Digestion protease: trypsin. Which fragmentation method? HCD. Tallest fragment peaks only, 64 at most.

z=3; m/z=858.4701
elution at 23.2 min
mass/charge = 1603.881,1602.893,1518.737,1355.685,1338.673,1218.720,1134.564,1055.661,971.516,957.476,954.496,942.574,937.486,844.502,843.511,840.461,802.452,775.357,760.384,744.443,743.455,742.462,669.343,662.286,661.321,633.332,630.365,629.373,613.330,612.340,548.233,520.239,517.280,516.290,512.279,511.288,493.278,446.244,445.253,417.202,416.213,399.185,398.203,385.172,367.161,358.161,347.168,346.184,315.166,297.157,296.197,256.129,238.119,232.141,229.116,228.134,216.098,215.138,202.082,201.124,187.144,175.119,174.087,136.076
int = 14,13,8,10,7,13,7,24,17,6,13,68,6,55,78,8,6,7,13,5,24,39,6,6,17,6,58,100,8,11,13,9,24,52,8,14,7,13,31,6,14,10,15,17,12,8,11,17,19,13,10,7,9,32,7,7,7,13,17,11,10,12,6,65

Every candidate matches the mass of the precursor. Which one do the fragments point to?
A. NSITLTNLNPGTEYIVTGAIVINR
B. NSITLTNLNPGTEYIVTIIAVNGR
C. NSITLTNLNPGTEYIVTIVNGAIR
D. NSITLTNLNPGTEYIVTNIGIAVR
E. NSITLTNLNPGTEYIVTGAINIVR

Option: B; peptide: NSITLTNLNPGTEYIVTIIAVNGR. Matched b and y fragment ions: 13 for A, 18 for B, 14 for C, 13 for D and 13 for E.

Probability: 0.99
Fragment ions:
175.12	y1+
232.14	y2+
346.18	y3+
445.25	y4+
516.29	y5+
629.37	y6+
742.46	y7+
843.51	y8+
942.57	y9+
1055.66	y10+
1218.72	y11+
1602.89	y15+
202.08	b2+
315.17	b3+
416.21	b4+
971.52	b9+
1355.69	b13+
1518.74	b14+
297.16	b3-H2O+
398.20	b4-H2O+
399.19	b4-NH3+
511.29	b5-H2O+
612.34	b6-H2O+
954.50	b9-NH3+
174.09	a2+
187.14	int IT-CO
201.12	int SI
215.14	int IT
216.10	int TN
228.13	int NL
238.12	int PGT-H2O
256.13	int PGT
385.17	int PGTE
548.23	int PGTEY
661.32	int PGTEYI
136.08	Imm-Y